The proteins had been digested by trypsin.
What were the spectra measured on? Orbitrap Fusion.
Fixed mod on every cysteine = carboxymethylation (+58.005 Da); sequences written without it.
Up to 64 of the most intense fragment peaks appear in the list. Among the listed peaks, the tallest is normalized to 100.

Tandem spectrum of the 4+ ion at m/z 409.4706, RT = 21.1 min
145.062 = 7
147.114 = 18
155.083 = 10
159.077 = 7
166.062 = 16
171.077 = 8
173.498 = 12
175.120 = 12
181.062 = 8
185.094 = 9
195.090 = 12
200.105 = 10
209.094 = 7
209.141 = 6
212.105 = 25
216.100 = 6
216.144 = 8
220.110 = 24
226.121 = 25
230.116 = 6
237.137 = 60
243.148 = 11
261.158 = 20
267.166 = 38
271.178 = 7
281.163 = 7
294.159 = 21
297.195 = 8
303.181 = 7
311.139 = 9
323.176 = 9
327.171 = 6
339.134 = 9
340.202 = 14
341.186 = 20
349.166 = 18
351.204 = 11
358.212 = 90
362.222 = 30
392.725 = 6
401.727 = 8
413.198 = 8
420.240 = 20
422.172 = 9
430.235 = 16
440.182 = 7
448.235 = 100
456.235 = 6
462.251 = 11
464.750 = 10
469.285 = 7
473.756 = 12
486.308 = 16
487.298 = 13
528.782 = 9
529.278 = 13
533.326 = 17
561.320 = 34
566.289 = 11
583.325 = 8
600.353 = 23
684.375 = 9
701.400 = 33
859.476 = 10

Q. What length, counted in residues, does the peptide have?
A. Residue count: 16.

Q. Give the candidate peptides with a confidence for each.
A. VHGPGLQSGTTNKPNK
Confidence: 0.99

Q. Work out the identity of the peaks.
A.
m/z 145.062: SG internal
m/z 147.114: y1
m/z 155.083: GP internal
m/z 159.077: GT internal
m/z 195.090: HG internal
m/z 209.141: a2
m/z 212.105: PN internal
m/z 216.100: QS internal
m/z 237.137: b2
m/z 243.148: y2-18
m/z 261.158: y2
m/z 281.163: b6(2+)
m/z 294.159: b3
m/z 340.202: y3-18
m/z 341.186: y3-17
m/z 349.166: HGPG internal
m/z 351.204: y6(2+)
m/z 358.212: y3
m/z 392.725: y7-18(2+)
m/z 401.727: y7(2+)
m/z 420.240: a5
m/z 430.235: y8(2+)
m/z 448.235: b5
m/z 464.750: y9-18(2+)
m/z 469.285: y4-17
m/z 473.756: y9(2+)
m/z 486.308: y4
m/z 528.782: y10-18(2+)
m/z 529.278: y10-17(2+)
m/z 533.326: a6
m/z 561.320: b6
m/z 566.289: b12-18(2+)
m/z 583.325: y5-17
m/z 600.353: y5
m/z 684.375: y6-17
m/z 701.400: y6
m/z 859.476: y8

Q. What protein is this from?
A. Filamin A (FLNA, A0A287AW81), residues 1360 to 1375 (other genes whose proteins hold it: 16).

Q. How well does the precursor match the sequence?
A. -0.2 ppm, based on a calculated m/z of 409.4707.

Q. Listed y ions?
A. y1, y2, y3, y4, y5, y6, y7, y8 and y9.

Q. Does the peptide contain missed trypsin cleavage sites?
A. No.